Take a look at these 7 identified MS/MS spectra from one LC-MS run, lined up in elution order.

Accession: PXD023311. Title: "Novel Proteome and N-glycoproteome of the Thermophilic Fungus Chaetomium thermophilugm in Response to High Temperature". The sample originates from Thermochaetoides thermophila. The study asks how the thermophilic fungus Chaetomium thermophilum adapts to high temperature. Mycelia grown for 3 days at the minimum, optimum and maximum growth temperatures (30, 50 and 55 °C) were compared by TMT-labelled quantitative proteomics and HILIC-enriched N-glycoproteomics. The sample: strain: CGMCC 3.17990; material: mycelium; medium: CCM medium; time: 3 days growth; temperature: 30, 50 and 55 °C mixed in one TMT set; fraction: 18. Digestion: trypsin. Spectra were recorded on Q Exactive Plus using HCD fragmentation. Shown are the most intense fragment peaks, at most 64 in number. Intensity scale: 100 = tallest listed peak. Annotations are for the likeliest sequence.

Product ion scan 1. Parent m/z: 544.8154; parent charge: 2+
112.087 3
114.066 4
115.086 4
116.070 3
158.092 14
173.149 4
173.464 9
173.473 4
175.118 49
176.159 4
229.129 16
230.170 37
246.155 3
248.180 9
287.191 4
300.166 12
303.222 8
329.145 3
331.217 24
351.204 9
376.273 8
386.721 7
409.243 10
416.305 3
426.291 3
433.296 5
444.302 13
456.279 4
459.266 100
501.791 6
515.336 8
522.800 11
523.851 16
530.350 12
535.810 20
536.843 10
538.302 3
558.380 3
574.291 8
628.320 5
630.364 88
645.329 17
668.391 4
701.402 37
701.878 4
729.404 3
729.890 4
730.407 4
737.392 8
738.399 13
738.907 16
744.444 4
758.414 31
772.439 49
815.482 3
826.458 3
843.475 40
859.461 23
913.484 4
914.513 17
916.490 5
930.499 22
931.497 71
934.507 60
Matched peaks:
m/z 175.118: y1+
m/z 246.155: y2+
m/z 459.266: y5+
m/z 574.291: y6+
m/z 645.329: y7+
m/z 758.414: y8+
m/z 331.217: b1+
m/z 444.302: b2+
m/z 515.336: b3+
m/z 630.364: b4+
m/z 701.402: b5+
m/z 772.439: b6+
m/z 843.475: b7+
m/z 914.513: b8+
m/z 158.092: y1-NH3+
m/z 229.129: y2-NH3+
m/z 300.166: y3-NH3+
m/z 426.291: b2-H2O+
m/z 303.222: a1+
m/z 416.305: a2+
m/z 744.444: a6+
m/z 815.482: a7+
m/z 535.810: p-H2O++
m/z 329.145: int(ADAA)
m/z 112.087: imm(R-NH3)
m/z 230.170: intact tag
Likeliest peptide: (+229.16)-TIADAAAAR
How sure: 99%
Next best: none
Elemental formula: C43[13C]4H82N13[15N]O15
Order taken from the database: none

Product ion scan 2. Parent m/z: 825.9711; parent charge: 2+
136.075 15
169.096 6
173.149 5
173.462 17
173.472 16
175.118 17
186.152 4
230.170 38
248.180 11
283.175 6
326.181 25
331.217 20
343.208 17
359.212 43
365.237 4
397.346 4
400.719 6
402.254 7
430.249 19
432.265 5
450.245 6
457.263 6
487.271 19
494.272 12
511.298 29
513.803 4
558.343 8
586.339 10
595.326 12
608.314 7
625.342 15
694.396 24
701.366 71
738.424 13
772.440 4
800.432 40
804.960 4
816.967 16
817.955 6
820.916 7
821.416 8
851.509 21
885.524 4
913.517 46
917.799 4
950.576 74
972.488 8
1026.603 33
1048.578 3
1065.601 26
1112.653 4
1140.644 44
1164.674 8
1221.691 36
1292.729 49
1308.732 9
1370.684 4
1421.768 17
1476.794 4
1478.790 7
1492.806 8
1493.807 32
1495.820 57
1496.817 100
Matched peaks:
m/z 175.118: y1+
m/z 343.208: y3+
m/z 511.298: y5+
m/z 625.342: y6+
m/z 738.424: y7+
m/z 851.509: y8+
m/z 950.576: y9+
m/z 1065.601: y10+
m/z 1164.674: y11+
m/z 1221.691: y12+
m/z 1292.729: y13+
m/z 359.212: b1+
m/z 430.249: b2+
m/z 487.271: b3+
m/z 586.339: b4+
m/z 701.366: b5+
m/z 800.432: b6+
m/z 913.517: b7+
m/z 1026.603: b8+
m/z 1140.644: b9+
m/z 1308.732: b11+
m/z 326.181: y3-NH3+
m/z 494.272: y5-NH3+
m/z 608.314: y6-NH3+
m/z 1048.578: y10-NH3+
m/z 331.217: a1+
m/z 402.254: a2+
m/z 558.343: a4+
m/z 772.440: a6+
m/z 885.524: a7+
m/z 1112.653: a9+
m/z 816.967: p-H2O++
m/z 169.096: int(PA)
m/z 230.170: intact tag
Likeliest peptide: (+229.16)-EAGVDVLLNPAPAR
How sure: 99%
Next best: none
Elemental formula: C70[13C]4H124N19[15N]O22
Order taken from the database: P10-A11, P12-A13

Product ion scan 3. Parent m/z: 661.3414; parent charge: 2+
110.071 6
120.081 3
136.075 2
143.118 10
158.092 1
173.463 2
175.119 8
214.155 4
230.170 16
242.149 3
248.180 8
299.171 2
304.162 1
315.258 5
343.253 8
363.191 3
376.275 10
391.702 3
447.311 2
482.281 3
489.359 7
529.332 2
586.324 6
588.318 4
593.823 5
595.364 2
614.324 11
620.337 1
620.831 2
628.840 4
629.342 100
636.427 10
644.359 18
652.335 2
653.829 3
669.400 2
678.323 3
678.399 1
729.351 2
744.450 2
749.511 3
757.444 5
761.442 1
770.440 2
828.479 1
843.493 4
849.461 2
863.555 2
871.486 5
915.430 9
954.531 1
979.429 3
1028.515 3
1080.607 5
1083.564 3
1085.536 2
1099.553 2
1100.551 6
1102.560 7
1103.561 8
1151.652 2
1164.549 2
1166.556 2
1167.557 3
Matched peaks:
m/z 175.119: y1+
m/z 304.162: y2+
m/z 678.323: y5+
m/z 979.429: y7+
m/z 343.253: b1+
m/z 529.332: b2+
m/z 644.359: b3+
m/z 757.444: b4+
m/z 871.486: b5+
m/z 158.092: y1-NH3+
m/z 614.324: y5-CH4SO+
m/z 729.351: y6-CH4SO+
m/z 915.430: y7-CH4SO+
m/z 1083.564: b7-CH4SO+
m/z 315.258: a1+
m/z 843.493: a5+
m/z 629.342: p-CH4SO++
m/z 652.335: p-H2O++
m/z 230.170: intact tag
Likeliest peptide: (+229.16)-IWDINM(+15.99)ER
How sure: 99%
Next best: none
Elemental formula: C55[13C]4H93N14[15N]O17S
Order taken from the database: none

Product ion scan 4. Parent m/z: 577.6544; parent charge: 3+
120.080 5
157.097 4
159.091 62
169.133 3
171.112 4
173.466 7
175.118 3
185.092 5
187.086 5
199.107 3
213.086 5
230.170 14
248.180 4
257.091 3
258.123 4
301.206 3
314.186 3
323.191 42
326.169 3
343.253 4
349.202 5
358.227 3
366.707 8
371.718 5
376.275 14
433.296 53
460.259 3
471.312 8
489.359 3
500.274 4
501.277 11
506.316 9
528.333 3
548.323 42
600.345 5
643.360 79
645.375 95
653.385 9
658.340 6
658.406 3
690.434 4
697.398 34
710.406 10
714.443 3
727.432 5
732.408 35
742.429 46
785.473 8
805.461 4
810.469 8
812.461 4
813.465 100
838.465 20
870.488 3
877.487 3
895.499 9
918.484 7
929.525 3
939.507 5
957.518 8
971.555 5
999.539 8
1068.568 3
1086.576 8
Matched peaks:
m/z 376.275: y1+
m/z 433.296: y2+
m/z 548.323: y3+
m/z 645.375: y4+
m/z 323.191: y4++
m/z 732.408: y5+
m/z 366.707: y5++
m/z 918.484: y6+
m/z 301.206: b1+
m/z 358.227: b2+
m/z 471.312: b3+
m/z 528.333: b4+
m/z 643.360: b5+
m/z 742.429: b6+
m/z 813.465: b7+
m/z 999.539: b8+
m/z 1086.576: b9+
m/z 314.186: y4-H2O++
m/z 1068.568: b9-H2O+
m/z 785.473: a7+
m/z 971.555: a8+
m/z 157.097: int(SP-CO)
m/z 171.112: int(GI)
m/z 185.092: int(SP)
m/z 213.086: int(PD)
m/z 258.123: int(AW)
m/z 159.091: imm(W)
m/z 230.170: intact tag
Likeliest peptide: (+229.16)-AGIGDVAWSPDGK(+229.16)
How sure: 99%
Next best: none
Elemental formula: C72[13C]8H125N17[15N]2O23
Order taken from the database: none

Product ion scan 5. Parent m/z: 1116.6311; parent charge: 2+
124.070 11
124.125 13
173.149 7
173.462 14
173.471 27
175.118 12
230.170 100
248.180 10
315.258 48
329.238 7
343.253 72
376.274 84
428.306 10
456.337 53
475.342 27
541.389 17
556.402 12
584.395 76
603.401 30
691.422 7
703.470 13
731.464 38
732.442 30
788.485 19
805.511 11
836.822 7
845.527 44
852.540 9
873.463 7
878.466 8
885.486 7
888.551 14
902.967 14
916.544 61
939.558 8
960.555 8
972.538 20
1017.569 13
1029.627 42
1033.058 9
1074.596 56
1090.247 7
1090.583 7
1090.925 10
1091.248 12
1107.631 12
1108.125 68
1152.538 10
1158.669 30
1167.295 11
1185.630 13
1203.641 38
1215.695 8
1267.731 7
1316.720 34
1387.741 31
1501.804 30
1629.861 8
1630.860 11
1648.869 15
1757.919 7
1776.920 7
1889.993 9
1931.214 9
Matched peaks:
m/z 376.274: y1+
m/z 475.342: y2+
m/z 603.401: y3+
m/z 732.442: y4+
m/z 845.527: y5+
m/z 960.555: y6+
m/z 1017.569: y7+
m/z 1074.596: y8+
m/z 1203.641: y9+
m/z 1316.720: y10+
m/z 1501.804: y12+
m/z 1648.869: y13+
m/z 1776.920: y14+
m/z 343.253: b1+
m/z 456.337: b2+
m/z 584.395: b3+
m/z 731.464: b4+
m/z 788.485: b5+
m/z 916.544: b6+
m/z 1029.627: b7+
m/z 1158.669: b8+
m/z 1215.695: b9+
m/z 1387.741: b11+
m/z 1629.861: b13+
m/z 1757.919: b14+
m/z 1185.630: y9-H2O+
m/z 1630.860: y13-H2O+
m/z 315.258: a1+
m/z 556.402: a3+
m/z 703.470: a4+
m/z 888.551: a6+
m/z 1107.631: p-H2O++
m/z 1108.125: p-NH3++
m/z 230.170: intact tag
Likeliest peptide: (+229.16)-ILQFGQIEGGDIEQVK(+229.16)
How sure: 99%
Next best: none
Elemental formula: C95[13C]8H168N22[15N]2O30
Order taken from the database: none

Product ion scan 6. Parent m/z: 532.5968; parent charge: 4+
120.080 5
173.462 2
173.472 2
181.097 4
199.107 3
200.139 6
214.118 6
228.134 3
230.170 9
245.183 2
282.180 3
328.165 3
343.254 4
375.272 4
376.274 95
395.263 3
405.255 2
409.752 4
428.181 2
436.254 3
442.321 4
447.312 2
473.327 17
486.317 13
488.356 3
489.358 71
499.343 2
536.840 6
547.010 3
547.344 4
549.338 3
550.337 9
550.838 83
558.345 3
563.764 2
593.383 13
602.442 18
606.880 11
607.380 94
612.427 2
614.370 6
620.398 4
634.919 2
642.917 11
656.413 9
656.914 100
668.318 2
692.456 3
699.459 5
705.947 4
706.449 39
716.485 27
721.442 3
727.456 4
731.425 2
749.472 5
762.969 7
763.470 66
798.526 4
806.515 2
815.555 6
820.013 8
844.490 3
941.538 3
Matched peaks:
m/z 376.274: y1+
m/z 489.358: y2+
m/z 245.183: y2++
m/z 602.442: y3+
m/z 716.485: y4+
m/z 815.555: y5+
m/z 343.254: b1+
m/z 442.321: b2+
m/z 499.343: b3+
m/z 614.370: b4+
m/z 486.317: b5++
m/z 550.838: b6++
m/z 607.380: b7++
m/z 656.914: b8++
m/z 706.449: b9++
m/z 763.470: b10++
m/z 820.013: b11++
m/z 699.459: y4-NH3+
m/z 798.526: y5-NH3+
m/z 200.139: int(NL-CO)
m/z 214.118: int(VN)
m/z 228.134: int(NL)
m/z 230.170: intact tag
Likeliest peptide: (+229.16)-LVGDK(+229.16)EIVVNLIK(+229.16)
How sure: 99%
Next best: none
Elemental formula: C90[13C]12H178N19[15N]3O25
Order taken from the database: none

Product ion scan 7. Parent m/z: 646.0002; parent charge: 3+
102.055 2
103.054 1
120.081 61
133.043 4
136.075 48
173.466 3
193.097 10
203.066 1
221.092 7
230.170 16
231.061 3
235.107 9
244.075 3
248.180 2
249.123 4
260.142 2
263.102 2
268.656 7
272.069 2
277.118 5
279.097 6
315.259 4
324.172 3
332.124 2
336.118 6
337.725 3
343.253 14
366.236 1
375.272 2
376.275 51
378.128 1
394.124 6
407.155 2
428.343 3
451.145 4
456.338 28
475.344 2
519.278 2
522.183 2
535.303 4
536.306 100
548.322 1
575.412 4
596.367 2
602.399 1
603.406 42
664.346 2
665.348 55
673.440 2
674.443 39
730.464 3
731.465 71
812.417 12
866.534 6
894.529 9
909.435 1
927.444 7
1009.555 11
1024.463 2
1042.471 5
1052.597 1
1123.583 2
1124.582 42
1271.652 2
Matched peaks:
m/z 376.275: y1+
m/z 536.306: y2+
m/z 268.656: y2++
m/z 665.348: y3+
m/z 812.417: y4+
m/z 927.444: y5+
m/z 1042.471: y6+
m/z 343.253: b1+
m/z 456.338: b2+
m/z 603.406: b3+
m/z 674.443: b4+
m/z 731.465: b5+
m/z 894.529: b6+
m/z 1009.555: b7+
m/z 1124.582: b8+
m/z 1271.652: b9+
m/z 519.278: y2-NH3+
m/z 260.142: y2-NH3++
m/z 324.172: y3-H2O++
m/z 909.435: y5-H2O+
m/z 1024.463: y6-H2O+
m/z 315.259: a1+
m/z 428.343: a2+
m/z 575.412: a3+
m/z 866.534: a6+
m/z 193.097: int(GY-CO)
m/z 203.066: int(DD-CO)
m/z 221.092: int(GY)
m/z 231.061: int(DD)
m/z 235.107: int(DF-CO)
m/z 249.123: int(FE-CO)
m/z 263.102: int(DF)
m/z 277.118: int(FE)
m/z 279.097: int(YD)
m/z 336.118: int(GYD)
m/z 378.128: int(DDF)
m/z 394.124: int(YDD)
m/z 407.155: int(AGYD)
m/z 451.145: int(GYDD)
m/z 102.055: imm(E)
m/z 120.081: imm(F)
m/z 133.043: imm(C(cam))
m/z 136.075: imm(Y)
m/z 230.170: intact tag
Likeliest peptide: (+229.16)-LLFAGYDDFEC(+57.02)K(+229.16)
How sure: 99%
Next best: none
Elemental formula: C84[13C]8H136N16[15N]2O25S
Order taken from the database: none